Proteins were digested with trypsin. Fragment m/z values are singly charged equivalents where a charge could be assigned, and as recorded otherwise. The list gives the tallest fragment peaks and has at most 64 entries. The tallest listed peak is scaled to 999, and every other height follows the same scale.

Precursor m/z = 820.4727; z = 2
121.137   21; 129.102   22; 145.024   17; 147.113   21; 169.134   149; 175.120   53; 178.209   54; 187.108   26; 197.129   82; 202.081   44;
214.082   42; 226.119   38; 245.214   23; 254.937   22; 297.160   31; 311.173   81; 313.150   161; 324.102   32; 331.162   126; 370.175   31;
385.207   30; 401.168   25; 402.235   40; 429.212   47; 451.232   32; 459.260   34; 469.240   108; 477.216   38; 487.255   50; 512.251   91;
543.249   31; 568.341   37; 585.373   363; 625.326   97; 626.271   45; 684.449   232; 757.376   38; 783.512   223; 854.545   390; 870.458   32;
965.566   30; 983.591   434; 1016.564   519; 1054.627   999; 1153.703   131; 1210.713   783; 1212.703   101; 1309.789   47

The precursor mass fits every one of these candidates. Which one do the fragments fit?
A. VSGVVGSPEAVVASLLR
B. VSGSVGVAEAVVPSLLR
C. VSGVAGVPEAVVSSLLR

B.

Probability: 99%
Assignments: 169.134 (VP-CO internal), 175.120 (y1), 187.108 (b2), 197.129 (VP internal), 226.119 (b3-H2O), 313.150 (b4-H2O), 331.162 (b4), 459.260 (a6), 469.240 (b6-H2O), 487.255 (b6), 568.341 (y5-NH3), 585.373 (y5), 684.449 (y6), 783.512 (y7), 854.545 (y8), 983.591 (y9), 1054.627 (y10), 1153.703 (y11), 1210.713 (y12), 1309.789 (y13)